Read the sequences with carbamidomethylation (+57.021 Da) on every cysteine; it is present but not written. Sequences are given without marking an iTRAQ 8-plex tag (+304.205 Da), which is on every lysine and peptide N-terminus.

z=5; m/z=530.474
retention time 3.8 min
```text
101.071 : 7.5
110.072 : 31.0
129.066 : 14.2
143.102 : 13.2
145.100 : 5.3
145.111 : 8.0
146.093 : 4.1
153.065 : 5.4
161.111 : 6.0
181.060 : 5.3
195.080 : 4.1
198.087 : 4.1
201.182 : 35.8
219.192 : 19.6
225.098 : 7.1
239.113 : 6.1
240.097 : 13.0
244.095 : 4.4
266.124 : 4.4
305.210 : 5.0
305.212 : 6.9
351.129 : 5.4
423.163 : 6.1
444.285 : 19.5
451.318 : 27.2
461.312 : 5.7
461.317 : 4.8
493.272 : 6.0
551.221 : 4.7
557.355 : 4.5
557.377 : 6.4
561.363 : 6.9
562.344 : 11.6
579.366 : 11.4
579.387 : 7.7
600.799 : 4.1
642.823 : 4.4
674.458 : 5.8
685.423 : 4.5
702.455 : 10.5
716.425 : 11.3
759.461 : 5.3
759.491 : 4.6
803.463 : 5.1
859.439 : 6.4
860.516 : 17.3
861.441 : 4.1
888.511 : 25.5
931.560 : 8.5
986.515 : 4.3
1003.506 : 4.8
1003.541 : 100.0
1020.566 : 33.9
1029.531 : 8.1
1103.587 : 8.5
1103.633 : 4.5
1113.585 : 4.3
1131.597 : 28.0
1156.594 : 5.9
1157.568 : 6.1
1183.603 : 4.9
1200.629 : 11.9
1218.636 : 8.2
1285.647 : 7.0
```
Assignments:
451.318,y1
579.387,y2
716.425,y3
803.463,y4
461.312,b1
702.455,b3
759.491,b4
888.511,b5
1003.541,b6
1131.597,b7
1218.636,b8
561.363,y2-H2O
562.344,y2-NH3
1029.531,y6-NH3
1156.594,y7-H2O
1157.568,y7-NH3
1285.647,y8-NH3
642.823,y8-H2O^2
557.377,b2-NH3
685.423,b3-NH3
986.515,b6-NH3
493.272,b6-H2O^2
1113.585,b7-H2O
1200.629,b8-H2O
674.458,a3
225.098,int. SH
266.124,int. HQ
101.071,Q immonium
110.072,H immonium
305.212,tag ion
Best match: RLQGEDQSQQQQDSHQK (confidence 0.99)
PTMs: only the fixed ones
Formula: C94[13C]14H178N36[15N]2O39
Calculated mass: 2647.3524 Da
Bonds covered: 11 of 16
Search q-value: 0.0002
Neutral mass: 2647.334 Da

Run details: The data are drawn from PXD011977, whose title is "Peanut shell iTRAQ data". Taxonomy: Arachis hypogaea. Sample conditions: run type: fraction series; material: shell; extract: high-pH reversed-phase peptide fraction; itraq channels: mixed treatment conditions. Digestion enzyme: trypsin. Note that the instrument was TripleTOF 5600.